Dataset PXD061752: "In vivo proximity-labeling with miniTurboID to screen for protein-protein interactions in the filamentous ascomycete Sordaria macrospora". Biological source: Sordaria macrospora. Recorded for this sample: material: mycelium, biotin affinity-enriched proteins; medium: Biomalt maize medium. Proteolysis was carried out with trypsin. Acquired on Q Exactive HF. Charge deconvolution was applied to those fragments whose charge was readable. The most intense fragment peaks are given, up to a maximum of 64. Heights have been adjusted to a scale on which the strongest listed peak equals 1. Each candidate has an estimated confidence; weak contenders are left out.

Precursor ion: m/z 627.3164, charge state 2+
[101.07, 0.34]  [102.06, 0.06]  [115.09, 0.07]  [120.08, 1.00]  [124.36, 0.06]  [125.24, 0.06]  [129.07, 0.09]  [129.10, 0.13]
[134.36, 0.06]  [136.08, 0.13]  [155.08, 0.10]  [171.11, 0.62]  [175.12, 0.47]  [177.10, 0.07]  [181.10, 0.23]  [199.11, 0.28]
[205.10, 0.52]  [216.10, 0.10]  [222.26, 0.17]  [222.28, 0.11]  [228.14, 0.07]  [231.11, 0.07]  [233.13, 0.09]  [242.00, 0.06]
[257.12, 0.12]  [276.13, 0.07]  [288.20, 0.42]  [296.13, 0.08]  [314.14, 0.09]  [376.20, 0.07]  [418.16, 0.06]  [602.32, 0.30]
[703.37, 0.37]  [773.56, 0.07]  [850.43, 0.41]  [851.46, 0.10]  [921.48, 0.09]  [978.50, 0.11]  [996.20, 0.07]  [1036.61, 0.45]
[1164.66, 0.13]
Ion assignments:
175.12	y1
602.32	y6
703.37	y7
850.43	y8
921.48	y9
978.50	y10
205.10	b2
276.13	b3
177.10	a2
101.07	internal-GA-CO
129.07	internal-GA
216.10	internal-TGG
257.12	internal-GAGA
102.06	imm. E
120.08	imm. F
Likeliest peptide: FGAGAFTGGAIER
Confidence in the match: very strong
Alternatives: nothing close
Chemical formula: C56H84N16O17; Calculated monoisotopic mass: 1252.6200 Da; Mass error: -1.4 ppm; Bond coverage: 7 of 12; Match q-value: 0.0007; Residues the ladder does not order: F1-G2, G8-E12